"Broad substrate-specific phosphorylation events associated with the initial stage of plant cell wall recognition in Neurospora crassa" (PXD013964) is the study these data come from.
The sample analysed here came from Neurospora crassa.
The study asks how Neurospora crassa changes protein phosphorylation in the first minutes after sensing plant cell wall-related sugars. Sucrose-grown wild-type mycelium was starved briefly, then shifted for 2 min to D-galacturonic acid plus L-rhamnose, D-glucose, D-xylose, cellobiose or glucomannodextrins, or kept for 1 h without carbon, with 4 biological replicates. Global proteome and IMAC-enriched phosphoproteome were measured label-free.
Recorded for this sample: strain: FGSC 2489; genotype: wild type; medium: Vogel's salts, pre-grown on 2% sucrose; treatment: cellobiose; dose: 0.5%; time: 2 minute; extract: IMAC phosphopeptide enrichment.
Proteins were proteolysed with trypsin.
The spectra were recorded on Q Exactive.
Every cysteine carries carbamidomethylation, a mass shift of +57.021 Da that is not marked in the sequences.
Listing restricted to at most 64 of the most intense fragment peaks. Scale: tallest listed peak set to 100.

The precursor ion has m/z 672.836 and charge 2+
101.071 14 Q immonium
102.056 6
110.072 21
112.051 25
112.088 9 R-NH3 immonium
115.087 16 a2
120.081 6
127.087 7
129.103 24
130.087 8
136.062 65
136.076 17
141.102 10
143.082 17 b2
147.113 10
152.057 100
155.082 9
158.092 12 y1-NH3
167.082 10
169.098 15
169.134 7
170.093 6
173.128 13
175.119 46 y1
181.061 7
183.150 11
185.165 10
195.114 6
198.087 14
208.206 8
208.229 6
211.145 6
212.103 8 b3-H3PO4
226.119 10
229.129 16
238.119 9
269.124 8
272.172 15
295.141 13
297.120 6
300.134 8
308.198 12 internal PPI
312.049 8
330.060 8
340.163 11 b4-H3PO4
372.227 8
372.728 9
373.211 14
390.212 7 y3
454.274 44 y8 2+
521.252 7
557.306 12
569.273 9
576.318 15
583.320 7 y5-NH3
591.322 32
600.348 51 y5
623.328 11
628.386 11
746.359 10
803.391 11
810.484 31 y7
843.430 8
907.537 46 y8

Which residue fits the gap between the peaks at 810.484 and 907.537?
Subtraction gives 97.053, which matches the residue mass of proline (P) (97.053).

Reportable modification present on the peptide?
Yes, it bears phosphorylation on S3.

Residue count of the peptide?
The peptide is 12 residues long.

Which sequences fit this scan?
{"AAS[Phospho]QPPIPISQR": 0.99}

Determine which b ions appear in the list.
b2.

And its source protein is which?
Uncharacterized protein (NCU09096, Q7SFQ4), residues 198 to 209.

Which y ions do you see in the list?
y1, y3, y5, y7 and y8.